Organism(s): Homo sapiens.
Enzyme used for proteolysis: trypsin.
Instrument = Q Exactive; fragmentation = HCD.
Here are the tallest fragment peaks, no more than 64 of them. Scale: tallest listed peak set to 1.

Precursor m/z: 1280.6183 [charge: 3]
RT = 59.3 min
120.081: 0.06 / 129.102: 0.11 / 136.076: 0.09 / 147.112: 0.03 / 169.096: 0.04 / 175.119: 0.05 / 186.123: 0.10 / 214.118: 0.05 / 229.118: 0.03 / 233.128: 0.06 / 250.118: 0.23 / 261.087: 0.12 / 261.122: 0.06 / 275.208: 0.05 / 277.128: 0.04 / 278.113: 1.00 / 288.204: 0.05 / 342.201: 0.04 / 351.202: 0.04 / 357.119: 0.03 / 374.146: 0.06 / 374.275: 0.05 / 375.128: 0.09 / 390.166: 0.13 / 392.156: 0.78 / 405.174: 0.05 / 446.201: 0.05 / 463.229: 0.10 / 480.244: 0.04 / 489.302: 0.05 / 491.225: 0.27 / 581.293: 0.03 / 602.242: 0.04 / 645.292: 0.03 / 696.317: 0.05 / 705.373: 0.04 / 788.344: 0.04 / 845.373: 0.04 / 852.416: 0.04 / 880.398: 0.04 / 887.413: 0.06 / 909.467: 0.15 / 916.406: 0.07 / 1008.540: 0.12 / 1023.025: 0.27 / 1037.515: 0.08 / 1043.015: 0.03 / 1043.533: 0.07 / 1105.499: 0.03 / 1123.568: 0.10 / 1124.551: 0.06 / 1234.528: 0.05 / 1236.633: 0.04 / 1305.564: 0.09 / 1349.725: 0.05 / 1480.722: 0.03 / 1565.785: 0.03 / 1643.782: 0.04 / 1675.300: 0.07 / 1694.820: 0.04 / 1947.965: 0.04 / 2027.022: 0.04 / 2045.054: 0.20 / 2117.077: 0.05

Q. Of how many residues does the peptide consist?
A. 35 residues long.

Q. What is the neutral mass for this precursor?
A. Take the m/z, subtract 1.00728, multiply what remains by 3, and you get 3838.833 Da.

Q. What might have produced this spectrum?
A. NYNVPYEPDSVVM[+15.9949]AEAPPGVETDLIDVGFTDDVKK, probability 99%

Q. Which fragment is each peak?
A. y1 (147.112); y2 (275.208); y3 (374.275); y4 (489.302); y6 (705.373); y8 (909.467); y9 (1008.540); y10 (1123.568); y11 (1236.633); y12 (1349.725); y14 (1565.785); y15 (1694.820); y18 (1947.965); y19 (2045.054); y19 2+ (1023.025); y28 2+ (1480.722); y31 2+ (1675.300); b2 (278.113); b3 (392.156); b4 (491.225); b7 (880.398); y1-H2O (129.102); y19-H2O (2027.022); b2-NH3 (261.087); b3-H2O (374.146); b3-NH3 (375.128); a2 (250.118); a4 (463.229); int AP (169.096); int NV-CO (186.123); int NV (214.118); int VE (229.118); int PY-CO (233.128); int PY (261.122); int DLI (342.201); int PPGV (351.202); int PYE (390.166); int PPGVE (480.244); int PPGVET (581.293); int PYEPD (602.242); int PDSVVM[+15.9949] (645.292); Imm-F (120.081); Imm-Y (136.076)

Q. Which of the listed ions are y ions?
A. y1, y2, y3, y4, y6, y8, y9, y10, y11, y12, y14, y15, y18, y19, y28 and y31.